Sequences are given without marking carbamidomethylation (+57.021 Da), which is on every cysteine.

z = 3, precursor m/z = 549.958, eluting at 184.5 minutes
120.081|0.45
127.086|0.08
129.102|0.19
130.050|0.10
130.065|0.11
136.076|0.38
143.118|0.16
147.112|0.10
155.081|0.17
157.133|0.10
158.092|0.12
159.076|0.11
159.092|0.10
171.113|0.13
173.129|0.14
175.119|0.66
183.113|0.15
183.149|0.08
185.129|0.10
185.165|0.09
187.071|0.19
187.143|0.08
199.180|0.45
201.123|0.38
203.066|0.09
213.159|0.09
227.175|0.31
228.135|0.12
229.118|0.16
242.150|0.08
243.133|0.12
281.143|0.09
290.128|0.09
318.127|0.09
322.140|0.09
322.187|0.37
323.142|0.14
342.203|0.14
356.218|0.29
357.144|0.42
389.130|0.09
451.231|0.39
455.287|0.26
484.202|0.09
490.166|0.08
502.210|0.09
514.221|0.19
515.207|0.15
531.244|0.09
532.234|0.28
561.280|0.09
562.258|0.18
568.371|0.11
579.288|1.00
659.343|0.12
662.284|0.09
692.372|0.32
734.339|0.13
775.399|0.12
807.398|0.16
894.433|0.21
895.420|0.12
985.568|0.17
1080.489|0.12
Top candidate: LLEVLGESDIQEFR
Confidence: 0.99
Modified residues: none | Formula: C73H118N18O25 | Theoretical neutral mass: 1646.8516 Da | Share of listed intensity explained: 64% | Backbone bonds with an ion: 11 of 13 | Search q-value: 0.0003 | Precursor neutral mass: 1646.852 Da
Peak assignments: 579.288 (y4); 175.119 (y1); 120.081 (imm. F); 199.180 (a2); 451.231 (y3); 201.123 (internal EV-CO); 322.187 (y2); 692.372 (y5); 227.175 (b2); 356.218 (b3); 532.234 (y9-NH3^2); 455.287 (b4); 894.433 (y7); 187.071 (internal GE); 562.258 (y4-NH3); 807.398 (y6); 143.118 (internal LG-CO); 229.118 (internal EV); 342.203 (internal LEV); 171.113 (internal LG); 158.092 (y1-NH3); 1080.489 (y9); 243.133 (internal LE); 159.076 (internal GE-CO); 568.371 (b5); 185.165 (internal VL-CO); 281.143 (y4-H2O^2); 389.130 (internal GESD); 203.066 (internal SD); 213.159 (internal VL); 561.280 (y4-H2O); 242.150 (internal IQ)

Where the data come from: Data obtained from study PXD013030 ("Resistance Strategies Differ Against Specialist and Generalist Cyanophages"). Conditions of this sample: organism: Synechococcus; treatment: cyanophage infection. Digestion: trypsin. Note that the data were acquired on Q Exactive with HCD fragmentation.